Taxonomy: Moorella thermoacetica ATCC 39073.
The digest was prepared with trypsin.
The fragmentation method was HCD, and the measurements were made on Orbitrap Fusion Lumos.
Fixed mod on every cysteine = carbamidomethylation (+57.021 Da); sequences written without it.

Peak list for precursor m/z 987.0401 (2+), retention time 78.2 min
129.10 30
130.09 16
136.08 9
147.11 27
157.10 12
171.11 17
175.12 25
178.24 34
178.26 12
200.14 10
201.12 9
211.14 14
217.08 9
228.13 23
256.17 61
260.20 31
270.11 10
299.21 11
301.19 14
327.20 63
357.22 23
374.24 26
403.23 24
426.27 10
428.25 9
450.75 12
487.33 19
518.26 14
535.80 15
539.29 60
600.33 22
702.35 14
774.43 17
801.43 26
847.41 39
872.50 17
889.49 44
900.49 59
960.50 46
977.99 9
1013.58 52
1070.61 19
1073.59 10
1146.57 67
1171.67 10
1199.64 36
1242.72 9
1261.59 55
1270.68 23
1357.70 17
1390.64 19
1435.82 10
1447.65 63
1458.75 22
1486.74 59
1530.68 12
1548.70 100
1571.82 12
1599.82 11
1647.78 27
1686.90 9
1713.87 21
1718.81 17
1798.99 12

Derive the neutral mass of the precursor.
1972.066 Da; that is (m/z − 1.00728) times 2.

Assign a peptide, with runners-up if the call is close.
AVRPDYVVLGEASELNLK
ID confidence: 0.99

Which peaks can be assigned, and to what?
147.11: y1 +K
260.20: y2 +L
374.24: y3 +N
487.33: y4 +L
774.43: y7 +ASE
960.50: y9 +GE
1073.59: y10 +L
171.11: b2 +AV
539.29: b5 +RPD
702.35: b6 +Y
801.43: b7 +V
900.49: b8 +V
1013.58: b9 +L
1070.61: b10 +G
535.80: b10(2+)
1199.64: b11 +E
600.33: b11(2+)
1270.68: b12 +A
1357.70: b13 +S
1486.74: b14 +E
1599.82: b15 +L
1713.87: b16 +N
129.10: y1-H2O
130.09: y1-NH3
357.22: y3-NH3
872.50: a8
1458.75: a14
200.14: internal LN-CO
217.08: internal SE
228.13: internal LN
136.08: imm Y
Probably co-isolated: GVVAVTGEDGEISLEDVER (2+, m/z 987.49): b2 157.10, y1 175.12, b3 256.17, b4 327.20, y3 403.23, b5 426.27, y7 847.41, y10 1146.57, y11 1261.59, y13 1447.65, y14 1548.70, y16 1718.81